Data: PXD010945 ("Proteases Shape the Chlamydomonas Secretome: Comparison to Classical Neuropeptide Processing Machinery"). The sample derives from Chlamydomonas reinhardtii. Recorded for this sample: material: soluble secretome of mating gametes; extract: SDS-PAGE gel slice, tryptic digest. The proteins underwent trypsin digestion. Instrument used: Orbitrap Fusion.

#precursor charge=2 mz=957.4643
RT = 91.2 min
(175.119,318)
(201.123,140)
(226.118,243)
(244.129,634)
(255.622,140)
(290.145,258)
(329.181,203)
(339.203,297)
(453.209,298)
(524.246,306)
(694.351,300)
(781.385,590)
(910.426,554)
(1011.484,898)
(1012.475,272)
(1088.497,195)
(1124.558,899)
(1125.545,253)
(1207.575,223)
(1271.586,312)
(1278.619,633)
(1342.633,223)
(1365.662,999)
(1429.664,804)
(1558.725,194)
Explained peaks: 175.12 = y1 +R, 290.15 = y2 +D, 453.21 = y3 +Y, 524.25 = y4 +A, 694.35 = y6 +GL, 781.39 = y7 +S, 910.43 = y8 +E, 1124.56 = y10 +LT, 1271.59 = y11 +M(+15.99), 1342.63 = y12 +A, 1429.66 = y13 +S, 244.13 = b3 +GVS, 1365.66 = y13-64, 226.12 = b3-18, 339.20 = b4-18, 201.12 = internal SL, 329.18 = internal SLQ
Top hit: GVSLQSAM(+15.99)LTESGLAYDR
Match confidence: 99%
Mods: oxidation on M8 | Elemental formula: C80H132N22O30S | Error: -3.1 ppm | Share of listed intensity explained: 72% | Protein match: MOSC domain-containing protein (ARC, F8UWQ7) | Organism: Chlamydomonas reinhardtii | Precursor neutral mass: 1912.914 Da | Residues whose order the peaks leave open: G1-S3, L4-Q5, L9-T10, G13-L14